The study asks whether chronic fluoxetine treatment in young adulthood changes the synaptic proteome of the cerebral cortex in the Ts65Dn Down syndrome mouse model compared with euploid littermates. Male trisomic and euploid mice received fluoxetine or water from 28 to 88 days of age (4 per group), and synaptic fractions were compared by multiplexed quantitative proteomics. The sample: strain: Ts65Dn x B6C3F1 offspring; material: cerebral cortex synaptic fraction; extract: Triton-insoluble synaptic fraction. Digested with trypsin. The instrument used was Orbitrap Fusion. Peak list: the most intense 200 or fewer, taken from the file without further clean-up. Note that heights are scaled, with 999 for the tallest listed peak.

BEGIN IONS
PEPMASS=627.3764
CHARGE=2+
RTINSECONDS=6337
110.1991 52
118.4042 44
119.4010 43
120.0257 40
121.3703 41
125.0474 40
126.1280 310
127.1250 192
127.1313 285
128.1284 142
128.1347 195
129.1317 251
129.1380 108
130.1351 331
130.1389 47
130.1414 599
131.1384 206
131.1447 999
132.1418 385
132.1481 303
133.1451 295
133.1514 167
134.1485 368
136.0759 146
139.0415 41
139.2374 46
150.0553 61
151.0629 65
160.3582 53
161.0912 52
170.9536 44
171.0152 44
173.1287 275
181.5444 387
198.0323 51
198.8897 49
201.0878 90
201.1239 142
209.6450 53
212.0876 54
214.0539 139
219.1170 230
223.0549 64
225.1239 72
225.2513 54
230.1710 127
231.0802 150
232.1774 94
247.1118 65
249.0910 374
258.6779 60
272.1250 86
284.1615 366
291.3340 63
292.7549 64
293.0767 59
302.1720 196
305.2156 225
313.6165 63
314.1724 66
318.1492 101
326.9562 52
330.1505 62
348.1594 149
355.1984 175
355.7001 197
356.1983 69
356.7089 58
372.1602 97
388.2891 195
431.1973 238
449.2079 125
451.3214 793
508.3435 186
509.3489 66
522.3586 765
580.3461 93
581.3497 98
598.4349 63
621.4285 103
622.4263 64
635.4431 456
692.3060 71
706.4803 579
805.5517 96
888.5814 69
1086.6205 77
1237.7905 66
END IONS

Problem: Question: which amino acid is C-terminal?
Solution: The residue is lysine (K).

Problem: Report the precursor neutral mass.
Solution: That works out to 1252.738 Da: (m/z − 1.00728) × 2.

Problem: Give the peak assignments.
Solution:
451.3214  y1
522.3586  y2
635.4431  y3
706.4803  y4
805.5517  y5
201.1239  b2
302.1720  b3
449.2079  b4
888.5814  y6-64
284.1615  b3-18
431.1973  b4-18
173.1287  a2
219.1170  M[+15.9949]V-28 internal
231.0802  TM[+15.9949]-18 internal
247.1118  M[+15.9949]V internal
249.0910  TM[+15.9949] internal
318.1492  M[+15.9949]VA internal
330.1505  TM[+15.9949]V-18 internal
348.1594  TM[+15.9949]V internal
305.2156  cleaved tag
126.1280  tag reporter
127.1250  tag reporter
127.1313  tag reporter
128.1284  tag reporter
128.1347  tag reporter
129.1317  tag reporter
129.1380  tag reporter
130.1351  tag reporter
130.1389  tag reporter
130.1414  tag reporter
131.1384  tag reporter
131.1447  tag reporter
132.1418  tag reporter
132.1481  tag reporter
133.1451  tag reporter
133.1514  tag reporter
134.1485  tag reporter

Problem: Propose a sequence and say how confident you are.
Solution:
- SLTM[+15.9949]VALAK[+304.2071] (99%)

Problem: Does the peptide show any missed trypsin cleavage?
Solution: No.

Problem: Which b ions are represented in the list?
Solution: b2, b3 and b4.

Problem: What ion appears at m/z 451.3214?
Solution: The peak at m/z 451.3214 belongs to y1, i.e. the last residue (K), charge 1+.